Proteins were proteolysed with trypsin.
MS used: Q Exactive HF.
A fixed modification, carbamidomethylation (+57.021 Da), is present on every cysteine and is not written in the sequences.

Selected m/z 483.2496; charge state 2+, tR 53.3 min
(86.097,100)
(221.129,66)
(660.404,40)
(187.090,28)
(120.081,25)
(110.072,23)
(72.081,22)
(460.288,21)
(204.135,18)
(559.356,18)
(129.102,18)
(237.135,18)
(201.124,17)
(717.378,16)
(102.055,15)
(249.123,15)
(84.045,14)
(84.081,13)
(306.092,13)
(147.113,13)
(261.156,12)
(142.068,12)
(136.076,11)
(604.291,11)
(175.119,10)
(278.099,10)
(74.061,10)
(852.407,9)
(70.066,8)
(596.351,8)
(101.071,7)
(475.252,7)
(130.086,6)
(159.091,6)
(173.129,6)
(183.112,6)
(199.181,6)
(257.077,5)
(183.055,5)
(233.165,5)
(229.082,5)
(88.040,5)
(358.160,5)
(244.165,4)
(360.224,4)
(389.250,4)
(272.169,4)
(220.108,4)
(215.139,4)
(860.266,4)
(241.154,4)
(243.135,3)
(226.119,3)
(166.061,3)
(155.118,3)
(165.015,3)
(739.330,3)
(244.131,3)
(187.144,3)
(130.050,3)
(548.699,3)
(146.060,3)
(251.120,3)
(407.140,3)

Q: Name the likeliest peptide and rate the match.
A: {"TFIEDVNK": "very high, 99%"}

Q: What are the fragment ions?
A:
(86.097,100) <immonium L/I>
(221.129,66) <a2>
(660.404,40) <unknown>
(187.090,28) <unknown>
(120.081,25) <immonium F>
(110.072,23) <unknown>
(72.081,22) <immonium V>
(460.288,21) <unknown>
(204.135,18) <unknown>
(559.356,18) <unknown>
(129.102,18) <y1-18>
(237.135,18) <unknown>
(201.124,17) <unknown>
(717.378,16) <y6>
(102.055,15) <immonium E>
(249.123,15) <b2>
(84.045,14) <immonium E-18>
(84.081,13) <immonium K-17>
(306.092,13) <unknown>
(147.113,13) <y1>
(261.156,12) <y2>
(142.068,12) <unknown>
(136.076,11) <unknown>
(604.291,11) <y5>
(175.119,10) <unknown>
(278.099,10) <unknown>
(74.061,10) <a1>
(852.407,9) <unknown>
(70.066,8) <unknown>
(596.351,8) <unknown>
(101.071,7) <unknown>
(475.252,7) <y4>
(130.086,6) <y1-17>
(159.091,6) <unknown>
(173.129,6) <unknown>
(183.112,6) <unknown>
(199.181,6) <unknown>
(257.077,5) <unknown>
(183.055,5) <unknown>
(233.165,5) <unknown>
(229.082,5) <unknown>
(88.040,5) <immonium D>
(358.160,5) <IED internal>
(244.165,4) <unknown>
(360.224,4) <y3>
(389.250,4) <unknown>
(272.169,4) <unknown>
(220.108,4) <unknown>
(215.139,4) <IE-28 internal>
(860.266,4) <unknown>
(241.154,4) <unknown>
(243.135,3) <IE internal>
(226.119,3) <unknown>
(166.061,3) <unknown>
(155.118,3) <unknown>
(165.015,3) <unknown>
(739.330,3) <unknown>
(244.131,3) <y2-17>
(187.144,3) <unknown>
(130.050,3) <unknown>
(548.699,3) <unknown>
(146.060,3) <unknown>
(251.120,3) <unknown>
(407.140,3) <unknown>

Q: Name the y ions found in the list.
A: y1, y2, y3, y4, y5 and y6.